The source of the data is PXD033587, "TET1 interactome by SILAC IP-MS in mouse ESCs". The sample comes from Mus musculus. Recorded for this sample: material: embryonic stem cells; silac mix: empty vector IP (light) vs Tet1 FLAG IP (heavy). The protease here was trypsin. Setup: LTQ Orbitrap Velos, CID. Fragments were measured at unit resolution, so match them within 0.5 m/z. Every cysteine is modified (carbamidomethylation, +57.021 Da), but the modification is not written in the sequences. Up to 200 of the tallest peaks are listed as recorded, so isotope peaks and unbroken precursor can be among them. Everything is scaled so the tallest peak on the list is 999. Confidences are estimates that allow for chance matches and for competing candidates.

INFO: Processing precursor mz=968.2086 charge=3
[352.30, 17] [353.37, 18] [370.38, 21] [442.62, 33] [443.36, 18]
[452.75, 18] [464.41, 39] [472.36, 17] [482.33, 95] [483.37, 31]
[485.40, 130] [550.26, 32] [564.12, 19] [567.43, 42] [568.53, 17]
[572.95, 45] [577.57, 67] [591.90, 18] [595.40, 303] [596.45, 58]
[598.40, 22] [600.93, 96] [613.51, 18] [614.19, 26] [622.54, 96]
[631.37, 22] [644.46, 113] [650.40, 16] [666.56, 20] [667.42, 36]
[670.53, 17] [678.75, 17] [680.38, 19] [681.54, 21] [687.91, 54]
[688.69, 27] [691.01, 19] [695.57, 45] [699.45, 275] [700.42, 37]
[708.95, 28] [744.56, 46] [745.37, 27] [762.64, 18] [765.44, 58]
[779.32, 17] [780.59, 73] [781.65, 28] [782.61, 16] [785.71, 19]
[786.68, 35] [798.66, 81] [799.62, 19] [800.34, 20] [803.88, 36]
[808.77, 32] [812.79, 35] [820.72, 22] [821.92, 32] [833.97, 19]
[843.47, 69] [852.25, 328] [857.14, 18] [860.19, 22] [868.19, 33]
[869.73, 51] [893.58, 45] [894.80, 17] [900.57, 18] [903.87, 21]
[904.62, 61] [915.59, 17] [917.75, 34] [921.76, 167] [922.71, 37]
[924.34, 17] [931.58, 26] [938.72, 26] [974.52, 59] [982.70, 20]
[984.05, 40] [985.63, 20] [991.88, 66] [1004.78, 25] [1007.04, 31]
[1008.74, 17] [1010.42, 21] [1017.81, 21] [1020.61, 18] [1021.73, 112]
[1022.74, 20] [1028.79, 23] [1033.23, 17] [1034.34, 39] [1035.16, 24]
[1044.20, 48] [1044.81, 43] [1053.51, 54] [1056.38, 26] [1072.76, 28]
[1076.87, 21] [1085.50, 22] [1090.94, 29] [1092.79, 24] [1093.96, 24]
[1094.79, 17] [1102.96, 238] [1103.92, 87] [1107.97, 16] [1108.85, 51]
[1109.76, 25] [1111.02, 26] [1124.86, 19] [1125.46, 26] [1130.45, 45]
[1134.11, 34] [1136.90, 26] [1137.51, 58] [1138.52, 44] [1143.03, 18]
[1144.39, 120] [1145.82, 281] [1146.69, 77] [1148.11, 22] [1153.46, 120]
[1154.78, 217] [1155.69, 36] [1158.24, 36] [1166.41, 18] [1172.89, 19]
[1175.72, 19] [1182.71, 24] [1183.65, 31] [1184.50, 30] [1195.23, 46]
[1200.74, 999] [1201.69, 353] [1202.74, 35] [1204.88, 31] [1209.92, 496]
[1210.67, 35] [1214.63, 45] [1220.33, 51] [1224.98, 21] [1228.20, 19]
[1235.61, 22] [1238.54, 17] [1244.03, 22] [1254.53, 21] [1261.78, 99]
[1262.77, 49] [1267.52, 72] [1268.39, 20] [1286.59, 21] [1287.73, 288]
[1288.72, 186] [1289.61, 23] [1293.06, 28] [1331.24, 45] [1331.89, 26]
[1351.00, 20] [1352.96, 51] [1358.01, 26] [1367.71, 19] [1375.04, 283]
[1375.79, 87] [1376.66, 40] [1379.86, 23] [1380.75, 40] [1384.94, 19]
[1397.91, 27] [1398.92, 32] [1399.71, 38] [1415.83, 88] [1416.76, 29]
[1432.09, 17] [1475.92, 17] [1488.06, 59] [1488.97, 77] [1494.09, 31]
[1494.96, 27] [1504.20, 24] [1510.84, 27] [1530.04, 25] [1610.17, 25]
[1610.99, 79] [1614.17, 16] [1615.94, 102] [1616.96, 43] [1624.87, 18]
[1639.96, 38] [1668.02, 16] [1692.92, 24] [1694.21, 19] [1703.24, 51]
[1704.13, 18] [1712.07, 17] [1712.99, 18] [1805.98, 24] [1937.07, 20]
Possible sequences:
1) LPSALLPQTPGSVLLQSPFSAVTLDQSK[Label:13C(6)15N(2)] [confident]
Mods: a heavy SILAC label on K28
Formula: C125[13C]6H216N30[15N]2O41
Error: +3.3 ppm
Intensity explained: 53%
Source protein: Sal-like protein 4 (Sall4, Q8BX22)
Location: 331-358
Organism: Mus musculus
Order taken from the database: L1-L5, P7-T9, P10-V13, P18-A21, Q26-S27
Ion assignments: 1200.74 = y11 | 1209.92 = b24(2+) | 1201.69 = y11+i | 852.25 = b17(2+) | 595.40 = b6 | 1287.73 = y12 | 1375.04 = b27(2+) | 1145.82 = y22-H2O(2+) or b12-NH3 | 699.45 = y6 | 1102.96 = b22(2+) | 1154.78 = y22(2+) | 1288.72 = y12+i | 921.76 = b9 | 485.40 = y4 | 1144.39 = b23-H2O(2+) | 1153.46 = b23(2+) | 644.46 = y12(2+) | 1615.94 = b16 | 1261.78 = b13 | 600.93 = y11(2+) | 482.33 = b5 | 1415.83 = y13 | 798.66 = y7 | 904.62 = b9-NH3 | 596.45 = b6+i | 1262.77 = b13+i | 1616.96 = b16+i | 700.42 = y6+i | 922.71 = b9+i | 1183.65 = y11-NH3 | 483.37 = b5+i | 1416.76 = y13+i | 1182.71 = y11-H2O | 598.40 = y5 | 370.38 = y3 | 799.62 = y7+i